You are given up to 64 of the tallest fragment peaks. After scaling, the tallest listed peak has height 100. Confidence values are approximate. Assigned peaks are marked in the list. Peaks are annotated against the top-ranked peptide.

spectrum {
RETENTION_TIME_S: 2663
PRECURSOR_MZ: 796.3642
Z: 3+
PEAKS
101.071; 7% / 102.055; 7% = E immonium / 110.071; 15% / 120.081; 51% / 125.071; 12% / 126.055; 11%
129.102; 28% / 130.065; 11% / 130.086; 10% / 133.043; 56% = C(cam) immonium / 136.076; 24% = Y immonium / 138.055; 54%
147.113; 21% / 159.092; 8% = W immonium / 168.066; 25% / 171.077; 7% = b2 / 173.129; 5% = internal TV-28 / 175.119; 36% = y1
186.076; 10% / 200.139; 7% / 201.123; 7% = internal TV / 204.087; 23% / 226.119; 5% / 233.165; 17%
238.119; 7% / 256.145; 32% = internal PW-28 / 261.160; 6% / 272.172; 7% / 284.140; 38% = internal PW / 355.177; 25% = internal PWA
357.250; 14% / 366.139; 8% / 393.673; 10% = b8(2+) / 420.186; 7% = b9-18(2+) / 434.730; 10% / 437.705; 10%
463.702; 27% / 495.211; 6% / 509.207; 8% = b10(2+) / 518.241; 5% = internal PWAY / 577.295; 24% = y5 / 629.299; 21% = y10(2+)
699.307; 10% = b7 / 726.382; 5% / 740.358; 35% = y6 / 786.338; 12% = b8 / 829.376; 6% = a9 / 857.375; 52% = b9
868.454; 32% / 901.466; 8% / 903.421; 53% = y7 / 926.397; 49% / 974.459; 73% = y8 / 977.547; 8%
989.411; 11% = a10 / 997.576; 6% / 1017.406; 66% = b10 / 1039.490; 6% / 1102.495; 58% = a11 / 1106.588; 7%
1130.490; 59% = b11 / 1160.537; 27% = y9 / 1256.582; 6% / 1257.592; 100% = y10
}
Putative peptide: [Delta:H(2)C(2)]-SGAGREDSAC[Carbamidomethyl]IPWAYYSTVDR
Confidence: leaning, 65%
Could also be: something unlisted (doubtful, 35%)
Measured neutral mass: 2386.071 Da

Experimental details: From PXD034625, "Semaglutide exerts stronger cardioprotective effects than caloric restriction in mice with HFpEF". The analysed material came from Mus musculus. Experimental condition: material: blood plasma. The digestion used trypsin. The method of fragmentation was HCD.